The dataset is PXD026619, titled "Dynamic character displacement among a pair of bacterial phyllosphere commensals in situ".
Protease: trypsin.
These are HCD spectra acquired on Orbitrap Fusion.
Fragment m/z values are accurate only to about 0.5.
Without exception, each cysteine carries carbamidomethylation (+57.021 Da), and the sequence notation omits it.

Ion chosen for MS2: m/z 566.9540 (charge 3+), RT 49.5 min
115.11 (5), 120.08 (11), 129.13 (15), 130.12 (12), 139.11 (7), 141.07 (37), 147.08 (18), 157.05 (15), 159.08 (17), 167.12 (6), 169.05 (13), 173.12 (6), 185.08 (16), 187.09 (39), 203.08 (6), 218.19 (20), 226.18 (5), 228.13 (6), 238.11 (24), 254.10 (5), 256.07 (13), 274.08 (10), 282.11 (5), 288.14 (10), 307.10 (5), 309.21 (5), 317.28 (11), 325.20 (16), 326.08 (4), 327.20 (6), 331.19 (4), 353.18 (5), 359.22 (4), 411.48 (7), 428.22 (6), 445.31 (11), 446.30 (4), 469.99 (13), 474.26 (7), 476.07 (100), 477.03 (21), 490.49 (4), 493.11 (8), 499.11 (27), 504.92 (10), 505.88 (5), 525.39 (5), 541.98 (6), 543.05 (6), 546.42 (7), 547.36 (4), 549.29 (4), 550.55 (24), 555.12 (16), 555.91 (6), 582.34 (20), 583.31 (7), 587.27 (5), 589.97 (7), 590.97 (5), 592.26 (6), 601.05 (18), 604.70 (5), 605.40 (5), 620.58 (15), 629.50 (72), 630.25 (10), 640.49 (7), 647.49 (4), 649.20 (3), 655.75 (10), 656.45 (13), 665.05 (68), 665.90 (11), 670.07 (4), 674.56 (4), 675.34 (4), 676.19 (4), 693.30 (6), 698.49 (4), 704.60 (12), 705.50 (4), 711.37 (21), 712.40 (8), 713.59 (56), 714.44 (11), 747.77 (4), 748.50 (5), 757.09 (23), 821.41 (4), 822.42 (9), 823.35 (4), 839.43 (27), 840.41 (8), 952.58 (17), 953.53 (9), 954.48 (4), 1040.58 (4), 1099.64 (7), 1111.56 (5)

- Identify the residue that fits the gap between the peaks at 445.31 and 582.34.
  The gap comes to 137.03. The residue that fits is histidine (H), residue mass 137.06.

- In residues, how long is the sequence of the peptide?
  It contains 16 residues.

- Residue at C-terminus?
  Lysine [K].

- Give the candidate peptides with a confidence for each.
  ADSPAGTFLQEHQVAK (0.99)

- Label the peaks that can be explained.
  120.08 is imm F | 129.13 is y(1)-H2O | 147.08 is y(1) | 159.08 is a(2) or y(3)^2+ | 169.05 is b(2)-H2O | 187.09 is b(2) | 218.19 is y(2) | 256.07 is b(3)-H2O | 274.08 is b(3) | 317.28 is y(3) | 353.18 is b(4)-H2O | 428.22 is y(4)-NH3 | 445.31 is y(4) | 446.30 is y(4) 13C | 476.07 is y(13)^3+ | 499.11 is b(6) or y(14)-H2O^3+ | 550.55 is y(9)^2+ or b(11)-H2O^2+ | 582.34 is y(5) | 583.31 is y(5) 13C | 601.05 is y(10)^2+ | 629.50 is y(11)^2+ | 665.05 is y(12)^2+ | 711.37 is y(6) | 712.40 is y(6) 13C | 713.59 is y(13)^2+ | 757.09 is y(14)^2+ | 821.41 is y(7)-H2O | 822.42 is y(7)-NH3 | 823.35 is y(7)-NH3 13C | 839.43 is y(7) | 840.41 is y(7) 13C | 952.58 is y(8) | 953.53 is y(8) 13C | 1099.64 is y(9)